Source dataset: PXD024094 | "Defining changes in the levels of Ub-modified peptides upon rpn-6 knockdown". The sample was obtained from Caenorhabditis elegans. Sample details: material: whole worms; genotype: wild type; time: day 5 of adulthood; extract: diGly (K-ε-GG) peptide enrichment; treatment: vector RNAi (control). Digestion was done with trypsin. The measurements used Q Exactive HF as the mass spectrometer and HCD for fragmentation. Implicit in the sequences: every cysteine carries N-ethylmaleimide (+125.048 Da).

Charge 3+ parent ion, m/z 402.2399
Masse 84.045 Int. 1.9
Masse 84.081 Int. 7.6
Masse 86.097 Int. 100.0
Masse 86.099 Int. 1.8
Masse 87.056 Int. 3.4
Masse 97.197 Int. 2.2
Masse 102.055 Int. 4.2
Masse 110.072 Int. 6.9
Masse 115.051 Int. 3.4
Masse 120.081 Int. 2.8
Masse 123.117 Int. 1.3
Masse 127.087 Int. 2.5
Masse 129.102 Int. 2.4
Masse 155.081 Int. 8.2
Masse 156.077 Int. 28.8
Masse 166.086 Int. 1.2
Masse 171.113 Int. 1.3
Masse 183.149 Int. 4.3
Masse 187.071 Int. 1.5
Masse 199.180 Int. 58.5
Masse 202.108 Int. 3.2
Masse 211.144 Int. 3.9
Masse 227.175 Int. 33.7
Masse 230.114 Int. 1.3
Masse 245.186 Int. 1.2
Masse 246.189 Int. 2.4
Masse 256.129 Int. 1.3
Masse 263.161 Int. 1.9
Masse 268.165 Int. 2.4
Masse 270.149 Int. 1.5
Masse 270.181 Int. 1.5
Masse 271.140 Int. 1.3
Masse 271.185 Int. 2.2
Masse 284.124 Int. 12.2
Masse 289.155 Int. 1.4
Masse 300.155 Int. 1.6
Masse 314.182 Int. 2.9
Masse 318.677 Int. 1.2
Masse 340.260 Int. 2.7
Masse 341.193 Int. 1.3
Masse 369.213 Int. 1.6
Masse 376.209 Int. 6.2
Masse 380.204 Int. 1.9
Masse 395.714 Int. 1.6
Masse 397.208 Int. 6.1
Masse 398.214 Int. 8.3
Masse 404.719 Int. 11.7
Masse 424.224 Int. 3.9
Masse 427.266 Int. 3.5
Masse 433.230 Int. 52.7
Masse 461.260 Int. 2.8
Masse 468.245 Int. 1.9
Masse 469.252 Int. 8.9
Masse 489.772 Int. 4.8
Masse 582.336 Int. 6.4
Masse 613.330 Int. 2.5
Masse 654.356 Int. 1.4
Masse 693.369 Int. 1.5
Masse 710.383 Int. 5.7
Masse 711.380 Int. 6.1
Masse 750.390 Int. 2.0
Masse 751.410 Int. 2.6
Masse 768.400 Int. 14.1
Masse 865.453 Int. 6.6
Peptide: LILPGELAK[GG]H (50%) or LLLPGELAK[GG]H (50%)
Leucine and isoleucine cannot be told apart here.
Neutral mass: 1203.698 Da
What each peak is (top candidate):
| m/z | ion |
|---|---|
| 84.045 | imm(E-H2O) |
| 86.097 | imm(L/I) |
| 102.055 | imm(E) |
| 110.072 | imm(H) |
| 127.087 | int. PG-CO |
| 155.081 | int. PG |
| 156.077 | y1 |
| 183.149 | int. LP-CO |
| 187.071 | int. GE |
| 199.180 | a2 |
| 211.144 | int. LP |
| 227.175 | b2 |
| 268.165 | int. LPG |
| 284.124 | int. PGE |
| 289.155 | y7+++ |
| 300.155 | int. GEL |
| 314.182 | int. AK[GG] |
| 340.260 | b3 |
| 380.204 | y2-H2O |
| 397.208 | int. LPGE |
| 398.214 | y2 |
| 424.224 | y7-H2O++ |
| 427.266 | int. LAK[GG] |
| 433.230 | y7++ |
| 468.245 | int. PGELA |
| 469.252 | y3 |
| 489.772 | y8++ |
| 582.336 | y4 |
| 693.369 | y5-H2O |
| 710.383 | int. PGELAK[GG] |
| 711.380 | y5 |
| 750.390 | y6-H2O |
| 768.400 | y6 |
| 865.453 | y7 |